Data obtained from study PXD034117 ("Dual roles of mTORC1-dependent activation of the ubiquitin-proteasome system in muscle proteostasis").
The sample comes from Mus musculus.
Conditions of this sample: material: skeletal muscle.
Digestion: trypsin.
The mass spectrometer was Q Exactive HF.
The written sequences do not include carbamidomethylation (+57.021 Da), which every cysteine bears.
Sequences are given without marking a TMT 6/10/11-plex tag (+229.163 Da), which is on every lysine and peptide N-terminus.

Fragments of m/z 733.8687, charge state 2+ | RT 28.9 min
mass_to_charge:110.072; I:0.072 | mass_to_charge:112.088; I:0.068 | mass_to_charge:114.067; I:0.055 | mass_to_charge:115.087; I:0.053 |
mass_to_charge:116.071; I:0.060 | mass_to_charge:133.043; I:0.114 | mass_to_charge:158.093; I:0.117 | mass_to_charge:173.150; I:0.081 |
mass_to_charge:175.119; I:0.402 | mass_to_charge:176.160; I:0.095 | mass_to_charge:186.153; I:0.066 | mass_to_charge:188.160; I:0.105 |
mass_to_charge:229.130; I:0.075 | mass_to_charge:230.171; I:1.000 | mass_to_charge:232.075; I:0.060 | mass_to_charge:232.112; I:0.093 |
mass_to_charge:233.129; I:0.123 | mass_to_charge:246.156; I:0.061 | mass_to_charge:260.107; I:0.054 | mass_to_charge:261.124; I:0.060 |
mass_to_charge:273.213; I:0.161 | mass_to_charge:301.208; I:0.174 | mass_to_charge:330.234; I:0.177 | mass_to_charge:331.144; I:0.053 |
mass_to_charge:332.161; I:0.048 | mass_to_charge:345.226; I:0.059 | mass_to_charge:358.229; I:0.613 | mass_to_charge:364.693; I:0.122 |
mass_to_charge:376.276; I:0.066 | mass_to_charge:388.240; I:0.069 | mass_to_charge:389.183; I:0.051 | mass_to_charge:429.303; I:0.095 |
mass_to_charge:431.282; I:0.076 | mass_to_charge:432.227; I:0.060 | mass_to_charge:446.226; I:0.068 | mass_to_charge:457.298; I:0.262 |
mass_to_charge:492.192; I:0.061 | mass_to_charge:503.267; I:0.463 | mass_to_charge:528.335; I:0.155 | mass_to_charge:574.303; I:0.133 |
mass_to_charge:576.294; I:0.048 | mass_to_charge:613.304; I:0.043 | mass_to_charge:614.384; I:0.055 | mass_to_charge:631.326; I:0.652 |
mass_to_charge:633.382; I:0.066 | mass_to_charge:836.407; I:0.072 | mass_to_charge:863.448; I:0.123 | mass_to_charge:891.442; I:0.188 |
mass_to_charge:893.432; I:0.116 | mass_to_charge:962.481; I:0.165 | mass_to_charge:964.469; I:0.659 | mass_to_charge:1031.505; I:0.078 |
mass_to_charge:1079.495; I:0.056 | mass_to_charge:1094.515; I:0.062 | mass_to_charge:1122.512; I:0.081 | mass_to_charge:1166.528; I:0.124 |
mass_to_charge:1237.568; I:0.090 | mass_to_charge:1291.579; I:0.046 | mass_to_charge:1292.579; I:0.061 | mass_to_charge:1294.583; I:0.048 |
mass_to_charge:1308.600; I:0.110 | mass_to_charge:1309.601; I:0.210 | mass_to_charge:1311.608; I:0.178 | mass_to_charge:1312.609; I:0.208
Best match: ASDAGPYACVAR
Posterior probability: 0.99
Formula: C59[13C]4H100N17[15N]O20S; Theoretical neutral mass: 1465.7187 Da; Precursor mass error: +2.9 ppm; Matched intensity: 63%; Backbone bonds with an ion: 10 of 11; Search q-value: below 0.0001; Protein's organism: Mus musculus; Precursor neutral mass: 1465.723 Da; Order taken from the database: P6-Y7
What each peak is:
mass_to_charge:110.072; I:0.072; annotation:? | mass_to_charge:112.088; I:0.068; annotation:immonium R-NH3 | mass_to_charge:114.067; I:0.055; annotation:? | mass_to_charge:115.087; I:0.053; annotation:? |
mass_to_charge:116.071; I:0.060; annotation:? | mass_to_charge:133.043; I:0.114; annotation:immonium C(cam) | mass_to_charge:158.093; I:0.117; annotation:y1-NH3 | mass_to_charge:173.150; I:0.081; annotation:? |
mass_to_charge:175.119; I:0.402; annotation:y1 | mass_to_charge:176.160; I:0.095; annotation:? | mass_to_charge:186.153; I:0.066; annotation:? | mass_to_charge:188.160; I:0.105; annotation:? |
mass_to_charge:229.130; I:0.075; annotation:y2-NH3 | mass_to_charge:230.171; I:1.000; annotation:cleaved tag | mass_to_charge:232.075; I:0.060; annotation:int. AC | mass_to_charge:232.112; I:0.093; annotation:int. CV-CO |
mass_to_charge:233.129; I:0.123; annotation:int. PY-CO | mass_to_charge:246.156; I:0.061; annotation:y2 | mass_to_charge:260.107; I:0.054; annotation:int. CV | mass_to_charge:261.124; I:0.060; annotation:int. PY |
mass_to_charge:273.213; I:0.161; annotation:a1 | mass_to_charge:301.208; I:0.174; annotation:b1 | mass_to_charge:330.234; I:0.177; annotation:? | mass_to_charge:331.144; I:0.053; annotation:int. ACV |
mass_to_charge:332.161; I:0.048; annotation:int. PYA | mass_to_charge:345.226; I:0.059; annotation:y3 | mass_to_charge:358.229; I:0.613; annotation:? | mass_to_charge:364.693; I:0.122; annotation:? |
mass_to_charge:376.276; I:0.066; annotation:? | mass_to_charge:388.240; I:0.069; annotation:b2 | mass_to_charge:389.183; I:0.051; annotation:int. AGPY | mass_to_charge:429.303; I:0.095; annotation:? |
mass_to_charge:431.282; I:0.076; annotation:? | mass_to_charge:432.227; I:0.060; annotation:? | mass_to_charge:446.226; I:0.068; annotation:? | mass_to_charge:457.298; I:0.262; annotation:? |
mass_to_charge:492.192; I:0.061; annotation:int. PYAC | mass_to_charge:503.267; I:0.463; annotation:b3 | mass_to_charge:528.335; I:0.155; annotation:? | mass_to_charge:574.303; I:0.133; annotation:b4 |
mass_to_charge:576.294; I:0.048; annotation:y5 | mass_to_charge:613.304; I:0.043; annotation:? | mass_to_charge:614.384; I:0.055; annotation:? | mass_to_charge:631.326; I:0.652; annotation:b5 |
mass_to_charge:633.382; I:0.066; annotation:? | mass_to_charge:836.407; I:0.072; annotation:y7 | mass_to_charge:863.448; I:0.123; annotation:a7 | mass_to_charge:891.442; I:0.188; annotation:b7 |
mass_to_charge:893.432; I:0.116; annotation:y8 | mass_to_charge:962.481; I:0.165; annotation:b8 | mass_to_charge:964.469; I:0.659; annotation:y9 | mass_to_charge:1031.505; I:0.078; annotation:? |
mass_to_charge:1079.495; I:0.056; annotation:y10 | mass_to_charge:1094.515; I:0.062; annotation:a9 | mass_to_charge:1122.512; I:0.081; annotation:b9 | mass_to_charge:1166.528; I:0.124; annotation:y11 |
mass_to_charge:1237.568; I:0.090; annotation:? | mass_to_charge:1291.579; I:0.046; annotation:? | mass_to_charge:1292.579; I:0.061; annotation:? | mass_to_charge:1294.583; I:0.048; annotation:? |
mass_to_charge:1308.600; I:0.110; annotation:? | mass_to_charge:1309.601; I:0.210; annotation:? | mass_to_charge:1311.608; I:0.178; annotation:? | mass_to_charge:1312.609; I:0.208; annotation:?